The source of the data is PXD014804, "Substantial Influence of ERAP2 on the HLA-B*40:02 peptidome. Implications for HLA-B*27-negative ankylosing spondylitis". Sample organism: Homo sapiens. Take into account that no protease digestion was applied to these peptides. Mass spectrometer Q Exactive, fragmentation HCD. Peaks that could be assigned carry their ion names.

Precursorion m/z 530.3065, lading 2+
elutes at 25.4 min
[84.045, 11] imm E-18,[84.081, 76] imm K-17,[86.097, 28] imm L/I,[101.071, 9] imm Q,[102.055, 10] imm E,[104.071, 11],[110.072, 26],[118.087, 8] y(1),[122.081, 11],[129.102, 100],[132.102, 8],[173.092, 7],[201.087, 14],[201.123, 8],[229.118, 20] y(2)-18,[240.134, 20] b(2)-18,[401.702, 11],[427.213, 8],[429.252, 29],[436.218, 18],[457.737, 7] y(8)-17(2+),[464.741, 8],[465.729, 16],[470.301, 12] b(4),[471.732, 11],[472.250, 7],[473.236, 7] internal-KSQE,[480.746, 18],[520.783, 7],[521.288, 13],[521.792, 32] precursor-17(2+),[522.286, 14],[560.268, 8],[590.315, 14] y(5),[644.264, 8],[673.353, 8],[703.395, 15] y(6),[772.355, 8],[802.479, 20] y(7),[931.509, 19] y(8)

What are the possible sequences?
* KEVIKSQEV	98%

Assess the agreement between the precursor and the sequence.
Referenced to the computed m/z of 530.3059, the error is +1.2 ppm.

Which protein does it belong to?
TNF receptor-associated factor 5 (TRAF5, O00463), residues 85 to 93.

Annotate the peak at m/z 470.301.
That's b(4) at m/z 470.301, in other words the first 4 residues (KEVI), charge 1+.

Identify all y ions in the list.
y1, y5, y6, y7 and y8.